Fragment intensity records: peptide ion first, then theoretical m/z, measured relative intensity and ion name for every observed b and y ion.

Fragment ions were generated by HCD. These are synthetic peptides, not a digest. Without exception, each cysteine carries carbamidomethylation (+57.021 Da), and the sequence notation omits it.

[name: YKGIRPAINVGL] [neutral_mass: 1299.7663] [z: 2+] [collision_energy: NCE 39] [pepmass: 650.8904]
132.102 <30>(y1)  189.123 <38>(y2)  288.192 <6>(y3)
292.166 <17>(b2)  349.187 <6>(b3)  393.735 <7>(b7^2)
450.277 <10>(b8^2)  462.271 <3>(b4)  507.298 <26>(b9^2)
618.372 <25>(b5)  715.425 <2>(b6)  786.462 <21>(b7)
839.510 <6>(y8)  899.546 <28>(b8)  952.594 <5>(y9)
1009.615 <63>(y10)  1013.589 <100>(b9)  1112.657 <4>(b10)
1137.710 <3>(y11)  1169.679 <7>(b11)
//

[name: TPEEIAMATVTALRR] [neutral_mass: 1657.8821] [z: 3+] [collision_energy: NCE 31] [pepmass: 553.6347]
175.119 <13>(y1)  199.108 <24>(b2)  328.150 <7>(b3)
408.756 <3>(y7^2)  444.275 <8>(y8^2)  457.193 <13>(b4)
509.795 <17>(y9^2)  545.313 <58>(y10^2)  601.856 <46>(y11^2)
666.377 <76>(y12^2)  730.898 <100>(y13^2)  779.424 <24>(y14^2)
//

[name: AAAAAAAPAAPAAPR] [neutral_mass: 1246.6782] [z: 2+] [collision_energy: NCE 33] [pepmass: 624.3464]
143.081 <9>(b2)  175.119 <1>(y1)  214.119 <31>(b3)
272.172 <4>(y2)  285.156 <33>(b4)  356.193 <36>(b5)
375.716 <5>(y8^2)  427.230 <36>(b6)  498.267 <5>(b7)
511.299 <10>(y5)  582.336 <3>(y6)  653.373 <3>(y7)
750.426 <100>(y8)  821.463 <25>(y9)  892.500 <23>(y10)
963.537 <12>(y11)  1034.574 <2>(y12)
//

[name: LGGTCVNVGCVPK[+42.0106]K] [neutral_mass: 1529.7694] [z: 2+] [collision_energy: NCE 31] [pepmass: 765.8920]
147.113 <4>(y1)  171.113 <4>(b2)  228.134 <4>(b3)
317.218 <8>(y2)  329.182 <3>(b4)  414.271 <100>(y3)
489.213 <3>(b5)  513.340 <9>(y4)  588.281 <3>(b6)
673.370 <4>(y5)  702.324 <2>(b7)  730.392 <39>(y6)
801.392 <4>(b8)  829.460 <13>(y7)  943.503 <34>(y8)
1018.444 <1>(b10)  1042.571 <13>(y9)  1117.513 <1>(b11)
1202.602 <10>(y10)  1360.671 <1>(y12)  1417.693 <2>(y13)
//